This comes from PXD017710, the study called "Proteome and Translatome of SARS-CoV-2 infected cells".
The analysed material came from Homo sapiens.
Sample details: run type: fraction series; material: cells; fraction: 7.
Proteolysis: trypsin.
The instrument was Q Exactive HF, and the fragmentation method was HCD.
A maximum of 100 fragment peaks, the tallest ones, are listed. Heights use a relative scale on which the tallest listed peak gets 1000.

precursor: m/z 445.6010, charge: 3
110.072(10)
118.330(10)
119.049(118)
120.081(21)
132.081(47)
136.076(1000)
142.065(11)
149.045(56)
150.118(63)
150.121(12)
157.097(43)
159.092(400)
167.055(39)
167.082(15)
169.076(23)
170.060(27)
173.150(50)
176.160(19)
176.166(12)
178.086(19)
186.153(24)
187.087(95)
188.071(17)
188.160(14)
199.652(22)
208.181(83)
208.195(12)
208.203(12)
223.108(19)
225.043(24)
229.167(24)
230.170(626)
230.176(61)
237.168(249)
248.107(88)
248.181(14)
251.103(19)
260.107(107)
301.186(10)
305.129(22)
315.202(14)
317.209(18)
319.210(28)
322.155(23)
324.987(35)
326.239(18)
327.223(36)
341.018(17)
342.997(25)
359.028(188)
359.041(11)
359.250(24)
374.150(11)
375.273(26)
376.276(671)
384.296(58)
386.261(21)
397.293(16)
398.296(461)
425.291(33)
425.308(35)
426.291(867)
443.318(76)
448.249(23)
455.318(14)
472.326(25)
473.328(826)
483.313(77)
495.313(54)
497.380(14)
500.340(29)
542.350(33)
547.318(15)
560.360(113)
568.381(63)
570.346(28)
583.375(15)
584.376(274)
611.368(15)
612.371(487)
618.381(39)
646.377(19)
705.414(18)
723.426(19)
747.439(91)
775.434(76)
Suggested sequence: (tmt)-PVWYSPK(tmt) (0.99)
Formula: C60[13C]8H101N11[15N]2O14; Theoretical neutral mass: 1333.7800 Da; Mass error: +0.9 ppm; Share of listed intensity explained: 73%; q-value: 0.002; Taxon: Homo sapiens; Observed mass: 1333.781 Da
Fragment assignments: 136.076 [immonium Y] | 159.092 [immonium W] | 223.108 [int YS-CO] | 230.170 [cleaved tag] | 237.168 [y2++] | 251.103 [int YS] | 327.223 [b1] | 359.250 [y1-NH3] | 376.276 [y1] | 398.296 [a2] | 426.291 [b2] | 455.318 [y2-H2O] | 473.328 [y2] | 542.350 [y3-H2O] | 560.360 [y3] | 584.376 [a3] | 612.371 [b3] | 705.414 [y4-H2O] | 723.426 [y4] | 747.439 [a4] | 775.434 [b4]